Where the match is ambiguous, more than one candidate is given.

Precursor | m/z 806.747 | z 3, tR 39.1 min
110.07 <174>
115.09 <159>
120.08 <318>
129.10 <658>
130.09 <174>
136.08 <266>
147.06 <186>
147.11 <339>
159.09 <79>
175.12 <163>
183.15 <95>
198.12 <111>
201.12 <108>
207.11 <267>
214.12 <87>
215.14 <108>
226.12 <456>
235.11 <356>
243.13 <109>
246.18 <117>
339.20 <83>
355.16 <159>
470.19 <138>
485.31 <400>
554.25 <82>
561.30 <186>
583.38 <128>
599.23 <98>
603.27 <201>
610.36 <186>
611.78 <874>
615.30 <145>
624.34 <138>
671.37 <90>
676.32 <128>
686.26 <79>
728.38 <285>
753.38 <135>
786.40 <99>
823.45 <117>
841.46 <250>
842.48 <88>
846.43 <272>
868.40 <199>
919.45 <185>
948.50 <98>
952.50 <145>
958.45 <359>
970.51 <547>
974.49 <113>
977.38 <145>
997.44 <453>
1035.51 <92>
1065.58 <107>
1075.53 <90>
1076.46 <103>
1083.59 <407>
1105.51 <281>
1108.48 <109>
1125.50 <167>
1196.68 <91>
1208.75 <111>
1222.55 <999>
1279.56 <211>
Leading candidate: EIIKVEEEIIPQEDESYQVK
How sure: almost certain
Formula: C107H172N24O39
Calculated mass: 2417.2214 Da
Bond coverage: 13 of 19
Order not fixed by the main ion series: E1-I2, I3-V5, S16-Q18
Peaks accounted for: 129.10 = y1-H2O; 130.09 = y1-NH3; 136.08 = imm Y; 147.11 = y1; 198.12 = internal PQ-CO; 215.14 = a2; 226.12 = internal PQ; 243.13 = b2; 246.18 = y2; 355.16 = internal PQE; 470.19 = internal PQED; 554.25 = y9-H2O(2+); 583.38 = b5; 599.23 = internal PQEDE; 603.27 = y10-NH3(2+); 611.78 = y10(2+); 624.34 = y5; 686.26 = internal PQEDES; 753.38 = y6; 823.45 = b7-H2O; 841.46 = b7; 868.40 = y7; 952.50 = b8-H2O; 970.51 = b8; 997.44 = y8; 1065.58 = b9-H2O; 1083.59 = b9; 1108.48 = y9-NH3; 1125.50 = y9; 1196.68 = b10; 1222.55 = y10

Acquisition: The digest was prepared with trypsin. Recorded with HCD fragmentation (instrument: Orbitrap Exploris 480).